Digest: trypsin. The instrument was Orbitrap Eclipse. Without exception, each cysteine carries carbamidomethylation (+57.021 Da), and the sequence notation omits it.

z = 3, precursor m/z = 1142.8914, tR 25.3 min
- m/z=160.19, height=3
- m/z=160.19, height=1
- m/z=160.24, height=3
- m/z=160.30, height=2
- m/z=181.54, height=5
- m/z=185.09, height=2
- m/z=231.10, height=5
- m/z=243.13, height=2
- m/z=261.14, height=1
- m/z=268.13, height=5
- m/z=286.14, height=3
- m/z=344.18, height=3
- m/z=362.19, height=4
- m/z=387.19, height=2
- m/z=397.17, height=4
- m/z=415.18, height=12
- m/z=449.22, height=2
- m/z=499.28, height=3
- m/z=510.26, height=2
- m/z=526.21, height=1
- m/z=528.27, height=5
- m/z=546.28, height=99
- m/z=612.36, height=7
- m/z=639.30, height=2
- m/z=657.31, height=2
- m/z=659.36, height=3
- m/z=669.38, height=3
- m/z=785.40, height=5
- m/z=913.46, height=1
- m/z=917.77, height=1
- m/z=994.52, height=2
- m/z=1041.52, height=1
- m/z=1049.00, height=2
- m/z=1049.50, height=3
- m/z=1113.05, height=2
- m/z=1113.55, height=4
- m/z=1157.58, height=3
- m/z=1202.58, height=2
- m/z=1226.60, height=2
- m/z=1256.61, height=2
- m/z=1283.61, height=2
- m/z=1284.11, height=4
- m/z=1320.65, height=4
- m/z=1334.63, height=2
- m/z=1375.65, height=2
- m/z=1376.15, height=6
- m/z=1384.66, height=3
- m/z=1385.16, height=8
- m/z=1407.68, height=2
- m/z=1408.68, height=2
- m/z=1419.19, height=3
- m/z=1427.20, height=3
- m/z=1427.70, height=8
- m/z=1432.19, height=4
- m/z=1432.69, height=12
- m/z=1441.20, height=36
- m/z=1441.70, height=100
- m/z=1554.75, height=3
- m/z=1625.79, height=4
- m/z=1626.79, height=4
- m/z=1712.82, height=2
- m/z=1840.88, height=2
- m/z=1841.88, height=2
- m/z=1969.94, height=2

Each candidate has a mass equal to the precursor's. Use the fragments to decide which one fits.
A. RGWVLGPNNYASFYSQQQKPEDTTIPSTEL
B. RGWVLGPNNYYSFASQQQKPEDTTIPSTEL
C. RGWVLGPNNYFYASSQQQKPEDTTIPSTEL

Chosen: B (RGWVLGPNNYYSFASQQQKPEDTTIPSTEL). How many b and y ions match? 19 for A, 22 for B and 19 for C.

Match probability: 0.99
Peak assignments: 185.09 = PS internal | 231.10 = TE internal | 243.13 = y2-H2O | 261.14 = y2 | 268.13 = PST-H2O internal | 286.14 = PST internal | 344.18 = y3-H2O | 362.19 = y3 | 415.18 = PSTE internal | 449.22 = y4 | 499.28 = b4 | 528.27 = y5-H2O | 546.28 = y5 | 612.36 = b5 | 657.31 = PEDTTI internal | 659.36 = y6 | 669.38 = b6 | 994.52 = b9 | 1049.00 = b18²⁺ | 1049.50 = b18²⁺ isotope | 1113.05 = b19²⁺ | 1113.55 = b19²⁺ isotope | 1157.58 = b10 | 1202.58 = y11 | 1283.61 = b22²⁺ | 1284.11 = b22²⁺ isotope | 1320.65 = b11 | 1375.65 = b24-H2O²⁺ | 1376.15 = b24-NH3²⁺ | 1384.66 = b24²⁺ | 1385.16 = b24²⁺ isotope | 1407.68 = b12 | 1408.68 = b12 isotope | 1432.19 = b25-H2O²⁺ | 1432.69 = b25-NH3²⁺ | 1441.20 = b25²⁺ | 1441.70 = y13-NH3 | 1554.75 = b13 | 1625.79 = b14 | 1626.79 = y29-H2O²⁺ | 1712.82 = b15 | 1840.88 = b16 | 1841.88 = b16 isotope